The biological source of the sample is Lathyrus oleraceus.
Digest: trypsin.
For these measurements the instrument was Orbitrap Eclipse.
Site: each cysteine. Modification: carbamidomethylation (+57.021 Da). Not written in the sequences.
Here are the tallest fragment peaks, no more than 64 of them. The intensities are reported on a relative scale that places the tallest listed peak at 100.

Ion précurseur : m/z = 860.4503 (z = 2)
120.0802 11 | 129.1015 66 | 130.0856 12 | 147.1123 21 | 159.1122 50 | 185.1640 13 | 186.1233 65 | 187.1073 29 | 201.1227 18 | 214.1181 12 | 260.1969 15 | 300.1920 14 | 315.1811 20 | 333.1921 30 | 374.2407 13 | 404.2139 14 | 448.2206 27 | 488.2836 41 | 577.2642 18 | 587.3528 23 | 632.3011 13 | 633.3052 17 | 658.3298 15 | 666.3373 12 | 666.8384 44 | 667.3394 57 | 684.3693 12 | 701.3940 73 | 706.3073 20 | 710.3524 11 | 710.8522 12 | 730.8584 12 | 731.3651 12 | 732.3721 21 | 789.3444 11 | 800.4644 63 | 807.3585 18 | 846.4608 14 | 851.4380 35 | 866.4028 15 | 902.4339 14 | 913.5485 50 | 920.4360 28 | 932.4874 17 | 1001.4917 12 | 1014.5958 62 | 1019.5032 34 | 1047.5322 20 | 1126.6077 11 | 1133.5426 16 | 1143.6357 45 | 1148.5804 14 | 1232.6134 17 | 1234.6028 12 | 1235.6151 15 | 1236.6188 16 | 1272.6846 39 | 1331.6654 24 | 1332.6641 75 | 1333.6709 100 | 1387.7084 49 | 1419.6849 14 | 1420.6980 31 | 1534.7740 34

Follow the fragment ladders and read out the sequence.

The precursor is at m/z 860.4503, its charge is 2+, and its neutral mass is 1718.886 Da.

y ladder from the C-terminus, baseline water + proton = 19.018:
y1 147.1123: +128.0945 = K
y2 260.1969: +113.0846 = L/I
y3 374.2407: +114.0438 = N
y4 488.2836: +114.0429 = N
y5 587.3528: +99.0692 = V
y6 701.3940: +114.0412 = N
y7 800.4644: +99.0704 = V
y8 913.5485: +113.0841 = L/I
y9 1014.5958: +101.0473 = T
y10 1143.6357: +129.0399 = E
y11 1272.6846: +129.0489 = E
y12 1387.7084: +115.0238 = D
y13 1534.7740: +147.0656 = F
Subtract the last y ion from the whole peptide (MH+): 185.12 = tentatively G + K, order unknown

b series, read from the N-terminus, beginning at a proton (1.007):
b2 186.1233: +185.1160 = tentatively G + K, order unknown
b3 333.1921: +147.0688 = F
b4 448.2206: +115.0285 = D
b5 577.2642: +129.0436 = E
b6 706.3073: +129.0431 = E
b7 807.3585: +101.0512 = T
b8 920.4360: +113.0775 = L/I
b9 1019.5032: +99.0672 = V
b10 1133.5426: +114.0394 = N
b11 1232.6134: +99.0708 = V

That gives [185.1160 Da]FDEETLVNVNNLK; these steps do not settle the rest. Mass does not tell L from I, so L stands for either.

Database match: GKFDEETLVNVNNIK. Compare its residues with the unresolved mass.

185.1160: GK, 185.116 by calculation
Total: 1718.884 Da calculated, 1718.886 Da from the precursor.

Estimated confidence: secure
Peak labels:
- y1+, 147.1123
- y2+, 260.1969
- y3+, 374.2407
- y4+, 488.2836
- y5+, 587.3528
- y6+, 701.3940
- y7+, 800.4644
- y8+, 913.5485
- y9+, 1014.5958
- y10+, 1143.6357
- y11+, 1272.6846
- y12+, 1387.7084
- y13+, 1534.7740
- b2+, 186.1233
- b3+, 333.1921
- b4+, 448.2206
- b5+, 577.2642
- b6+, 706.3073
- b7+, 807.3585
- b8+, 920.4360
- b9+, 1019.5032
- b10+, 1133.5426
- b11+, 1232.6134
- b13++, 730.8584
- y1-H2O+, 129.1015
- y1-NH3+, 130.0856
- y6-NH3+, 684.3693
- y10-NH3+, 1126.6077
- b3-H2O+, 315.1811
- b7-H2O+, 789.3444
- b8-H2O+, 902.4339
- b9-H2O+, 1001.4917
- precursor-H2O++, 851.4380
- VN internal, 214.1181
- imm. F, 120.0802
- b13++ isotope, 731.3651